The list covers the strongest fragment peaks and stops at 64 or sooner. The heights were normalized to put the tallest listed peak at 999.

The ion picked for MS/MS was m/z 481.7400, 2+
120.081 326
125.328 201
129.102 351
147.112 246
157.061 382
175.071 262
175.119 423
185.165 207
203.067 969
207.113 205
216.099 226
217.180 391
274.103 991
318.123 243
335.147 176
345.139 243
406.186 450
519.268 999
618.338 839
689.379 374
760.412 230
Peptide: SDAAVIAC(cam)R, probability 99%
Elemental formula: C38H67N13O14S
Monoisotopic mass: 961.4651 Da
Explained intensity: 71%
Protein: Hsp70 chaperone (BiP) (KXV57_003256, A0A229Y7C1)
Location: 217-225
Organism: Aspergillus fumigatus
Ion assignments: 175.071 = a2, 175.119 = y1, 203.067 = b2, 274.103 = b3, 318.123 = y2-17, 335.147 = y2, 345.139 = b4, 406.186 = y3, 519.268 = y4, 618.338 = y5, 689.379 = y6, 760.412 = y7

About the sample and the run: Species: Aspergillus fumigatus CEA10. Surface proteins of Aspergillus fumigatus were labelled with Sulfo-NHS-LC-Biotin at several developmental stages (dormant conidia, swollen conidia, germlings, hyphae). Biotinylated samples were compared with non-biotinylated controls, and PBS and SDS extracts were analysed separately. Digestion protease: trypsin. Instrument for these spectra: Q Exactive HF.